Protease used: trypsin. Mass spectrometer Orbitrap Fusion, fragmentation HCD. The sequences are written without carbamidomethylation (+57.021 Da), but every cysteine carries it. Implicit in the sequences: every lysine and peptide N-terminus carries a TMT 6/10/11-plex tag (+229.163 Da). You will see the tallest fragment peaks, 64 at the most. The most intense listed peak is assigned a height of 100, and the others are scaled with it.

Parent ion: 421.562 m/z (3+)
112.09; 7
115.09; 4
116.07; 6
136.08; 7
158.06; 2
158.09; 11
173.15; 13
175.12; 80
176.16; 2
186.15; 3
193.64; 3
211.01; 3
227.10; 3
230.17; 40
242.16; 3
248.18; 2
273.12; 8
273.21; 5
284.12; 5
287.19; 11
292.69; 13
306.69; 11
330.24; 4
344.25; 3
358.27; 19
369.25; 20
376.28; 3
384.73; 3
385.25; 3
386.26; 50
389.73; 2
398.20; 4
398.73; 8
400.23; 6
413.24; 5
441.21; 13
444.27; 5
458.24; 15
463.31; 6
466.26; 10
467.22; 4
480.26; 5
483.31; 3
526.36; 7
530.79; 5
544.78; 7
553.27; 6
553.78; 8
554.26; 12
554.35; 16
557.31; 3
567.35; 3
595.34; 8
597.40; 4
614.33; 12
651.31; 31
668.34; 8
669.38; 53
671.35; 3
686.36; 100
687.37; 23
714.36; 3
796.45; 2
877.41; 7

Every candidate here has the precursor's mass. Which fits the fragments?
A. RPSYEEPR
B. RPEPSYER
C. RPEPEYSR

RPEPSYER, option B.

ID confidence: 0.99
Fragment matches:
y1 +R: 175.12
y3 +YE: 467.22
y4 +S: 554.26
y5 +P: 651.31
y7 +PE: 877.41
b1(2+) +R: 193.64
b2(2+) +P: 242.16
b3(2+) +E: 306.69
b5 +PS: 796.45
b5(2+): 398.73
b6(2+) +Y: 480.26
b7(2+) +E: 544.78
y1-NH3: 158.09
b3-NH3: 595.34
b5-H2O(2+): 389.73
imm(R-NH3): 112.09
imm(Y): 136.08
whole tag: 230.17